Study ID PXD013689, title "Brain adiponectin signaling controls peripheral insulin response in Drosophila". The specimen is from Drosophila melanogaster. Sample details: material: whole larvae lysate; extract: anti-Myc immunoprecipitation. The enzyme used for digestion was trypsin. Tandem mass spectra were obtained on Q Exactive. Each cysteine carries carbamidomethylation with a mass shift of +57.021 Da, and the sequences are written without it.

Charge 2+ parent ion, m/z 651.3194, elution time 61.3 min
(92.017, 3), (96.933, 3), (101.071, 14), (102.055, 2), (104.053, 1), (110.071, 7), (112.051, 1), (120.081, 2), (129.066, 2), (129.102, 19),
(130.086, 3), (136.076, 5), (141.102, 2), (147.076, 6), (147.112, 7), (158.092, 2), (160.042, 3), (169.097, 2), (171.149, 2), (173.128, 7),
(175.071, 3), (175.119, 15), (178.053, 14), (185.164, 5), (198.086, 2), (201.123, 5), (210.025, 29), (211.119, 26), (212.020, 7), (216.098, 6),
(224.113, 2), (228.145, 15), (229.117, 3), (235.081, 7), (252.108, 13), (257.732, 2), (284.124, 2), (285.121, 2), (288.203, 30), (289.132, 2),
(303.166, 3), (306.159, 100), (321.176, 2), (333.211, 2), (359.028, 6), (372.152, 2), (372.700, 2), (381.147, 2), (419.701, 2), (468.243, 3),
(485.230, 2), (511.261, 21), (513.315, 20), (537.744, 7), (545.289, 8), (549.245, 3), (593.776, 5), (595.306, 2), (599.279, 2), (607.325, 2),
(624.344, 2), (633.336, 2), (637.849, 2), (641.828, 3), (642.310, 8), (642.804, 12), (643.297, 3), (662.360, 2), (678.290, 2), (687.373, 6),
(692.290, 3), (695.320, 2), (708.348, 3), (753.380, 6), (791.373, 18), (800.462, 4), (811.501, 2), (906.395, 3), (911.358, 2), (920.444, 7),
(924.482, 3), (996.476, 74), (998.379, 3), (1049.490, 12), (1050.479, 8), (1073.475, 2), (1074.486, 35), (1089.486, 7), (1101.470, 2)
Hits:
  ARPADIEQDMR	confident
PTMs: none
Elemental formula: C52H88N18O19S
Theoretical neutral mass: 1300.6194 Da
Matched intensity: 54%
Bonds covered: 7 of 10
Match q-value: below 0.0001
From protein: Protein hu-li tai shao (hts, Q02645)
Organism: Drosophila melanogaster
Precursor neutral mass: 1300.624 Da
Order not shown by the fragments: A1-R2, P3-A4, Q8-D9
Peak labels: 101.071 (imm(Q)), 102.055 (imm(E)), 104.053 (imm(M)), 141.102 (int. PA-CO), 158.092 (y1-NH3), 169.097 (int. PA), 175.119 (y1), 201.123 (int. DI-CO), 211.119 (b2-NH3), 228.145 (b2), 229.117 (int. DI), 284.124 (int. PAD), 289.132 (y2-NH3), 306.159 (y2), 511.261 (b5), 537.744 (y9++), 549.245 (y4), 607.325 (b6-NH3), 624.344 (b6), 642.310 (parent-H2O++), 642.804 (parent-NH3++), 678.290 (y5), 753.380 (b7), 791.373 (y6), 906.395 (y7), 996.476 (b9), 1074.486 (y9)